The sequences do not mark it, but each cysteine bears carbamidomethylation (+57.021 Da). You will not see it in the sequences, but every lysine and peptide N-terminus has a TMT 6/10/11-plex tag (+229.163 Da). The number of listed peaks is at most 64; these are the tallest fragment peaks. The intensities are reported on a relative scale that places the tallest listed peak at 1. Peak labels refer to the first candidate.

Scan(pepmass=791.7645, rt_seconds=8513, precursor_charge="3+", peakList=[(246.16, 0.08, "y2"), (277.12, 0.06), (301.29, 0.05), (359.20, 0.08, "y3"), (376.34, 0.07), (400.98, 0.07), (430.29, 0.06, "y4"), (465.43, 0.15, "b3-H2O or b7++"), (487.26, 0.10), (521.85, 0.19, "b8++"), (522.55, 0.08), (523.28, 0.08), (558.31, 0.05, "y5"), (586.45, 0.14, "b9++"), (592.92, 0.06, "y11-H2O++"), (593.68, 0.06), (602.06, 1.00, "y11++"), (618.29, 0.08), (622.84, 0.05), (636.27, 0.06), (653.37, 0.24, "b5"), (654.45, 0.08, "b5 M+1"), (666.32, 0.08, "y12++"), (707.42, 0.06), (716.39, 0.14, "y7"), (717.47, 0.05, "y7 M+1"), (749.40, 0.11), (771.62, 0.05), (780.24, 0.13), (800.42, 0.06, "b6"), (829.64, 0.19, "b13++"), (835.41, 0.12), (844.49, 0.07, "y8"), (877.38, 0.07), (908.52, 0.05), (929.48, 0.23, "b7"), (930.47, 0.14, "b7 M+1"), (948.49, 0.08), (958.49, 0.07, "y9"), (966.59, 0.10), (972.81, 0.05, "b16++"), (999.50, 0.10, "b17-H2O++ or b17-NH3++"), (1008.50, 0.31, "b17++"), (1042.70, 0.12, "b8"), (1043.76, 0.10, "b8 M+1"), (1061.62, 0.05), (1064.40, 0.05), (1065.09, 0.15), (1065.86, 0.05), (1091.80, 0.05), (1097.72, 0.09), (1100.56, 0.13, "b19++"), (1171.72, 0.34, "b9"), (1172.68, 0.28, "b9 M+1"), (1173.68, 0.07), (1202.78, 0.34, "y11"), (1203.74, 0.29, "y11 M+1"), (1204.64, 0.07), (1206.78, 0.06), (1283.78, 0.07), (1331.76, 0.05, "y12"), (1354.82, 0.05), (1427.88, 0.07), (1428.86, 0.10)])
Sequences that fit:
  GPVGIFEIEPFNQGTQAIAR	99%
Elemental formula: C105[13C]4H170N27[15N]O31
Calculated monoisotopic mass: 2372.2691 Da
Bonds covered: 13 of 19
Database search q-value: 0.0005
Protein: Phosphoglycerate kinase (PGK, A0SNX2)
Species: Paratrimastix pyriformis
Order taken from the database: G1-I5, P10-F11, G14-T15

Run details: The origin of the sample is Paratrimastix pyriformis. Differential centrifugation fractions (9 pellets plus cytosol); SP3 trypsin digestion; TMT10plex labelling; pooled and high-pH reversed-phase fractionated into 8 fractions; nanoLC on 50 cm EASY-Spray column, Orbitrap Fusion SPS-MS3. Sample conditions: material: cells; tmt channels: differential centrifugation subcellular fractions (LOPIT). Proteins were cut into peptides with trypsin. Instrument used: Orbitrap Fusion. Fragmentation used: CID. Fragment m/z values are accurate only to about 0.5.